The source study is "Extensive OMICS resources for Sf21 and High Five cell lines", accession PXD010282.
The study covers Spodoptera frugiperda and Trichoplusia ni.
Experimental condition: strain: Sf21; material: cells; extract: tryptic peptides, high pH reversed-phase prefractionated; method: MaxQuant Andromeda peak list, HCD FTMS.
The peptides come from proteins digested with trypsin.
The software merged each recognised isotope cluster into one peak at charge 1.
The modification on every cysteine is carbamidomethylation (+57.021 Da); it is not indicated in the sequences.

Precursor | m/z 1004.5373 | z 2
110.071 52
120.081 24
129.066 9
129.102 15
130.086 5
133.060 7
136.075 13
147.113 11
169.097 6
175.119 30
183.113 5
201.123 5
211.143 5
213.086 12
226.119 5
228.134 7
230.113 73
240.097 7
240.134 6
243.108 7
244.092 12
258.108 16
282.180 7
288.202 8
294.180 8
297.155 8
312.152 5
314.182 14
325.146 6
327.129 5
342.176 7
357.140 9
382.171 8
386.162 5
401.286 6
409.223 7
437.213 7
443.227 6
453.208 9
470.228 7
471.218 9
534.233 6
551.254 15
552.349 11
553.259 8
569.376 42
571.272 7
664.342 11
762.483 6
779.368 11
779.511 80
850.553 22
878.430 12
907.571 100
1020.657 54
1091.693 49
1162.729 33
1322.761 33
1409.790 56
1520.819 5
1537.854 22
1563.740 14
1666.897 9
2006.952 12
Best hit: GGVGAEQSCAALGAPLPALLR [0.99]
Explained intensity: 68%
Assigned peaks: y1 +R 175.119; y2 +L 288.202; y3 +L 401.286; y5 +PA 569.376; y7 +PL 779.511; y8 +A 850.553; y9 +G 907.571; y10 +L 1020.657; y11 +A 1091.693; y12 +A 1162.729; y13 +C 1322.761; y14 +S 1409.790; y15 +Q 1537.854; y16 +E 1666.897; b5 342.176; b6 +E 471.218; y5-NH3 552.349; y7-NH3 762.483; y15-NH3 1520.819; b6-H2O 453.208; a5 314.182; a6 443.227; internal-GA 129.066; internal-AP 169.097; internal-PL 211.143; internal-GAP 226.119; internal-VGA 228.134; internal-EQ-CO 230.113; internal-EQ-H2O 240.097; internal-EQ 258.108; internal-APL 282.180